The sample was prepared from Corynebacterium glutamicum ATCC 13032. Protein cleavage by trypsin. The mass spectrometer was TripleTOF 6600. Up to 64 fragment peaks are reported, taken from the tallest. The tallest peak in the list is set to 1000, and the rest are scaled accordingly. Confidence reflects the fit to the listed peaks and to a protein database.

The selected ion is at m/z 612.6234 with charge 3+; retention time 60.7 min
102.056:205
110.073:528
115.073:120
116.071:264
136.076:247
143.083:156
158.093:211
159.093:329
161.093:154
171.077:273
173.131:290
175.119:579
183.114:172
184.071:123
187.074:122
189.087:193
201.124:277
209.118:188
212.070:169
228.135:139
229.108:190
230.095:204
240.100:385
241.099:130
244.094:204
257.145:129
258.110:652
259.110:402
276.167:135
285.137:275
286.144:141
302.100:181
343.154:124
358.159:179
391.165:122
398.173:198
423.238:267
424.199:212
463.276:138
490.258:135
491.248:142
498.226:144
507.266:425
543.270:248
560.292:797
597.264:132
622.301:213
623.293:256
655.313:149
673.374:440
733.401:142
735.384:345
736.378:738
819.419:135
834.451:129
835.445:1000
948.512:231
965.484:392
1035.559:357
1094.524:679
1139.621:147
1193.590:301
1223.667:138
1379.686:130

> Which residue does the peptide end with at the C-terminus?
Arginine [R].

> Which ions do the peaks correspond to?
175.119 [y1 +R], 276.167 [y2 +T], 423.238 [y3 +F], 560.292 [y4 +H], 673.374 [y5 +I], 965.484 [y7 +EY], 1094.524 [y8 +E], 1193.590 [y9 +V], 1379.686 [y11 +GE], 228.135 [b2 +IN], 158.093 [y1-NH3], 543.270 [y4-NH3], 819.419 [y6-NH3], 302.100 [DGE internal], 358.159 [EVE internal], 102.056 [E immonium], 110.073 [H immonium], 136.076 [Y immonium]

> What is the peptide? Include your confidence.
INNDGEVEEYIHFTR
ID confidence: high, 99%

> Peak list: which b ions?
b2.

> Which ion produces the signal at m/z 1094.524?
m/z 1094.524 is y8: the last 8 residues (EEYIHFTR), charge 1+.

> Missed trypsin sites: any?
No, none.

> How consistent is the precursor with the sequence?
We calculate m/z 612.6235, so the error is -0.1 ppm.